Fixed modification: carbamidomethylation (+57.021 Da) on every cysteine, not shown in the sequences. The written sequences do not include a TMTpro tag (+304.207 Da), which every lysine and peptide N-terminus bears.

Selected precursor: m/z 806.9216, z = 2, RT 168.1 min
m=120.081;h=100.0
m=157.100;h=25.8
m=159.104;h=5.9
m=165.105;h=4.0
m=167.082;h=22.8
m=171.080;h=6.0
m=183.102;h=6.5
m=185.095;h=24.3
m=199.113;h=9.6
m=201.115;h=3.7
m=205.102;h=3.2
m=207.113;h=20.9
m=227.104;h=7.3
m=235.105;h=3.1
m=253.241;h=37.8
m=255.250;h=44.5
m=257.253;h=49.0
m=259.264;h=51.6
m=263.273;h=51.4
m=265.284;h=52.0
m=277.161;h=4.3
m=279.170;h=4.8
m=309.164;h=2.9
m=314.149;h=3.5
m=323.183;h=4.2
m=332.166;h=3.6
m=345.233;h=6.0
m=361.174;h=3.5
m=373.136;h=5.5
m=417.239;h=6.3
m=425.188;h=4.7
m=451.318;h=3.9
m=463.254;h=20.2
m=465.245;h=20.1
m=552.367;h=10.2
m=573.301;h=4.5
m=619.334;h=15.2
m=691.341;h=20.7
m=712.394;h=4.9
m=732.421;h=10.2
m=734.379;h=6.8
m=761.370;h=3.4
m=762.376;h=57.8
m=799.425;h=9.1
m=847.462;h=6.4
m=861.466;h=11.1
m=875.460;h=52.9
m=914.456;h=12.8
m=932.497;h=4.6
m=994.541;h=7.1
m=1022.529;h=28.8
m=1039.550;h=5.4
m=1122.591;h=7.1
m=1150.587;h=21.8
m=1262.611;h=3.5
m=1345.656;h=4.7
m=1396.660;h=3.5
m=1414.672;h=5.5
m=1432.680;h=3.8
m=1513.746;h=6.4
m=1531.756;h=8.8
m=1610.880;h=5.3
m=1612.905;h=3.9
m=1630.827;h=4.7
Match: CPEALFQPSFL (low, 50%); or CPEAIFQPSFL (low, 50%)
These differ only by I and L, which have the same mass.
Measured neutral mass: 1611.829 Da
What each peak is for the leading candidate: {"y2": 279.170, "y4": 463.254, "b1": 465.245, "b3": 691.341, "b4": 762.376, "b5": 875.460, "b6": 1022.529, "b7": 1150.587, "y5-H2O": 573.301, "a4": 734.379, "a5": 847.462, "a7": 1122.591, "immonium F": 120.081}

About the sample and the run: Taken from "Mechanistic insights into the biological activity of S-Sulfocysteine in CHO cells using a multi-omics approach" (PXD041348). Species of origin: Cricetulus griseus. The sample: run type: fraction series; strain: CHO-K1 GS; material: cells; extract: tryptic peptides, high pH reversed-phase fraction; fraction: fraction 3. Digestion: trypsin. MS/MS acquired on timsTOF Pro.